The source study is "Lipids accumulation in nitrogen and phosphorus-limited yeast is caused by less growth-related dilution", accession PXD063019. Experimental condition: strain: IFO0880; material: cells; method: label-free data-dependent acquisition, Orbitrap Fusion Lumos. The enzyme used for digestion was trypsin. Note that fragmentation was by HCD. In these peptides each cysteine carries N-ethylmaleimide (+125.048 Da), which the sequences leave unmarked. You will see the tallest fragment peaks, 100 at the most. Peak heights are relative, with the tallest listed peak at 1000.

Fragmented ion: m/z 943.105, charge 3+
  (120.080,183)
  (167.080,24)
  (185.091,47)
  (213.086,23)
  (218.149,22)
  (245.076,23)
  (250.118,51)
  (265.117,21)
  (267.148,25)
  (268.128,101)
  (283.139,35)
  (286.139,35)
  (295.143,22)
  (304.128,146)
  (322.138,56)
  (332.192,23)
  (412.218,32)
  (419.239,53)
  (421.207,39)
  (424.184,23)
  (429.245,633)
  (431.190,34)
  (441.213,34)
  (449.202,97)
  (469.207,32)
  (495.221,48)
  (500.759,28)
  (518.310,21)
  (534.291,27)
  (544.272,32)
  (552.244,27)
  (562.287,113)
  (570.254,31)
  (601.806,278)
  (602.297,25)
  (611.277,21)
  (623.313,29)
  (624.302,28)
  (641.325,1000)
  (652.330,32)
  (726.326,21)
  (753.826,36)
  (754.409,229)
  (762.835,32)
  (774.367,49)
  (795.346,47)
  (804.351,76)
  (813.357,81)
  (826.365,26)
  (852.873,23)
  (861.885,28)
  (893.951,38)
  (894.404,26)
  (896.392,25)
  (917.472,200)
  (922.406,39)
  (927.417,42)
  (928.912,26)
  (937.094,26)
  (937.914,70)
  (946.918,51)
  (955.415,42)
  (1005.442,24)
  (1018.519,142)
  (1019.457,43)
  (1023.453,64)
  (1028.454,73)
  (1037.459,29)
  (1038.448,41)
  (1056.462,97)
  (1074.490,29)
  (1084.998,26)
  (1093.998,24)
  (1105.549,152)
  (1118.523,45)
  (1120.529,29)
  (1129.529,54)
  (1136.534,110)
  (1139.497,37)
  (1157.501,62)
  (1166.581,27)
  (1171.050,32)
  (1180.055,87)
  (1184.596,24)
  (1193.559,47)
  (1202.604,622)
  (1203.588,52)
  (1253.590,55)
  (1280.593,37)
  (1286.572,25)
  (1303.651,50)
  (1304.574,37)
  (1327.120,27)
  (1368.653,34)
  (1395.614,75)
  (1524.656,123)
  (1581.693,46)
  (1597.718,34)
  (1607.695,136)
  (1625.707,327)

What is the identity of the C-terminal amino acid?
Lysine [K].

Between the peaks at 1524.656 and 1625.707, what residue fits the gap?
The spacing of 101.051 matches threonine (T), whose residue mass is 101.048.

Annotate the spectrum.
ion	m/z
F immonium	120.08
internal PS-18	167.08
internal PS	185.09
internal PD	213.09
y2	218.15
internal DE	245.08
internal TY	265.12
internal FF-28	267.15
internal TPS-18	268.13
internal PNA	283.14
internal TPS	286.14
internal FF	295.14
b3-18	304.13
b3	322.14
y3	332.19
y4-17	412.22
internal PDPN	424.18
y4	429.25
a4	441.21
internal PSTY	449.20
b4	469.21
internal PDPNA	495.22
y9-18^2+	500.76
y5	544.27
b5-18	552.24
internal PSTYI	562.29
b5	570.25
y11^2+	601.81
y6-18	623.31
y6-17	624.30
y6	641.33
y12^2+	652.33
b15-18^2+	753.83
y7	754.41
b15^2+	762.84
y14^2+	774.37
b16-18^2+	804.35
b16^2+	813.36
b17-18^2+	852.87
b17^2+	861.89
a9	894.40
b18-18^2+	896.39
y8	917.47
b9	922.41
precursor-18^3+	937.09
b19-18^2+	946.92
b10-18	1005.44
y9	1018.52
b10	1023.45
b20-18^2+	1028.45
b20^2+	1037.46
b21-18^2+	1085.00
b21^2+	1094.00
y10	1105.55
b11-18	1118.52
y22-18^2+	1120.53
y22^2+	1129.53
b11	1136.53
y23-18^2+	1171.05
y23^2+	1180.06
y11-18	1184.60
b12	1193.56
y11	1202.60
y24^2+	1253.59
b13	1280.59
y12	1303.65
y25^2+	1327.12
b14	1395.61
b15	1524.66
a16	1597.72
b16-18	1607.70
b16	1625.71

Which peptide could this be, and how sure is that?
SSFFTGSAHTLGSDETPSTYIPDPNAK (confidence 99%)

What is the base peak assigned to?
What appears at m/z 641.325 is y6, namely the last 6 residues (PDPNAK), charge 1+.

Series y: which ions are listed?
y2, y3, y4, y5, y6, y7, y8, y9, y10, y11, y12, y14, y22, y23, y24 and y25.

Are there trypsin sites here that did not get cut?
Zero.